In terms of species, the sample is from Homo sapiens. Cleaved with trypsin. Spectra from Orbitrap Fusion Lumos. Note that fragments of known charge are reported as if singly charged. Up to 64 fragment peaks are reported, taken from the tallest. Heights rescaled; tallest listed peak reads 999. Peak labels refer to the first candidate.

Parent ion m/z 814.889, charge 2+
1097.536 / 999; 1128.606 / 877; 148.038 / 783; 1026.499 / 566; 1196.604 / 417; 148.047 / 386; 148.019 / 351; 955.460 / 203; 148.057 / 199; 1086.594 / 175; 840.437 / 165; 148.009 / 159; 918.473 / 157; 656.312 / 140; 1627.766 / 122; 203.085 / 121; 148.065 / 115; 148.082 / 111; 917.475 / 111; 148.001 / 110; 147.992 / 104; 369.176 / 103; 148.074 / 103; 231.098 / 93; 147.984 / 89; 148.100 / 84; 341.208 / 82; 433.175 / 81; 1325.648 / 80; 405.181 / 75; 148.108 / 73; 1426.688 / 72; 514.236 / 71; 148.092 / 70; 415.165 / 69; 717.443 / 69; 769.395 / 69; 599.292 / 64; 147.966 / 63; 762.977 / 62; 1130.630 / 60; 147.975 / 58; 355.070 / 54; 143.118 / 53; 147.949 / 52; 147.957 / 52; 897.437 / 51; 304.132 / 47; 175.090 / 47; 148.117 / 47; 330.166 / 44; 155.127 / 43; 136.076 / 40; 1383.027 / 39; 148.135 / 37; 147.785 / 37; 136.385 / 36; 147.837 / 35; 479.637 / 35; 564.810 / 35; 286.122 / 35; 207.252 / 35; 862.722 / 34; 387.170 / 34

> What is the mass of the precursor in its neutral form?
By the relation M = (m/z − 1.00728) × 2, M is 1627.763 Da.

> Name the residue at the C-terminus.
Lysine, symbol K.

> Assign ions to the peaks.
| m/z | ion |
|---|---|
| 155.127 | y1 +K[Label:13C(6)15N(2)] |
| 341.208 | y2 +W |
| 599.292 | y4 +EE |
| 656.312 | y5 +G |
| 769.395 | y6 +L |
| 840.437 | y7 +A |
| 955.460 | y8 +D |
| 1026.499 | y9 +A |
| 1097.536 | y10 +A |
| 1196.604 | y11 +V |
| 1325.648 | y12 +E |
| 1426.688 | y13 +T |
| 203.085 | b2 +MA |
| 304.132 | b3 +T |
| 433.175 | b4 +E |
| 286.122 | b3-H2O |
| 415.165 | b4-H2O |
| 514.236 | b5-H2O |
| 175.090 | a2 |
| 405.181 | a4 |
| 330.166 | int TEV |

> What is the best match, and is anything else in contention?
1. MATEVAADALGEEWK[Label:13C(6)15N(2)] [99%]

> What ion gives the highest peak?
The ion y10 gives the peak at m/z 1097.536; it corresponds to the last 10 residues (AADALGEEWK), charge 1+.